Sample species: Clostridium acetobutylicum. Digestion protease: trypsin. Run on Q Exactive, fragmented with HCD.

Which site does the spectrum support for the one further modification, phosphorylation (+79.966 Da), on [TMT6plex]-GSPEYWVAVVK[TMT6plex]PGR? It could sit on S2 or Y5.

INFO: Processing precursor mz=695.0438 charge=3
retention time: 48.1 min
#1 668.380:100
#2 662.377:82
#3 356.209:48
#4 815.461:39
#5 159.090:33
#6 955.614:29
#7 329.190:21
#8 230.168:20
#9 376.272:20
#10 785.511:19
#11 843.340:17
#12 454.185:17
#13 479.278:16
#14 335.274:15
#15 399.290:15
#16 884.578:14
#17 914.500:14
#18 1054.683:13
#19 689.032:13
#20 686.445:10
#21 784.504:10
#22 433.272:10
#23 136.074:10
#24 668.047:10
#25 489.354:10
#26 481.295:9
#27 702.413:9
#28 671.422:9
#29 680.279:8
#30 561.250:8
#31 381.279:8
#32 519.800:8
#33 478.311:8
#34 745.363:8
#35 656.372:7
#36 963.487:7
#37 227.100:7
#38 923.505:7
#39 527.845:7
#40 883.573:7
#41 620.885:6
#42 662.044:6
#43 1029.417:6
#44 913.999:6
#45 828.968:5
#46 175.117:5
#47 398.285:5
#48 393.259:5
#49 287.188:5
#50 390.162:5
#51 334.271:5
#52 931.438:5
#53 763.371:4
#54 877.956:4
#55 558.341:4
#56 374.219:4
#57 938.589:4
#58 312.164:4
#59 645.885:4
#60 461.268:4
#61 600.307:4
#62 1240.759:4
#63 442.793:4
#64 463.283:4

On the basis of b2 at 454.185, y10++ at 702.413 and y12++ at 815.461, the site that fits is S2, not Y5. The position is S2, as in [TMT6plex]-GS[Phospho]PEYWVAVVK[TMT6plex]PGR.

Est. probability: 99%
Fragment annotation:
* 136.074 = imm. Y
* 159.090 = imm. W
* 175.117 = y1
* 227.100 = int PE
* 230.168 = tag ion
* 287.188 = b1
* 312.164 = y3-NH3
* 329.190 = y3
* 356.209 = b2-H3PO4
* 390.162 = int PEY
* 393.259 = y5++
* 442.793 = y6++
* 454.185 = b2
* 478.311 = y7++
* 527.845 = y8++
* 620.885 = y9++
* 662.377 = precursor-H3PO4+++
* 680.279 = b4
* 686.445 = y4
* 689.032 = precursor-H2O+++
* 702.413 = y10++
* 745.363 = b5-H3PO4
* 785.511 = y5
* 815.461 = y12++
* 828.968 = b11-H3PO4++
* 843.340 = b5
* 877.956 = b11++
* 884.578 = y6
* 931.438 = b6-H3PO4
* 938.589 = y7-NH3
* 955.614 = y7
* 1029.417 = b6
* 1054.683 = y8
* 1240.759 = y9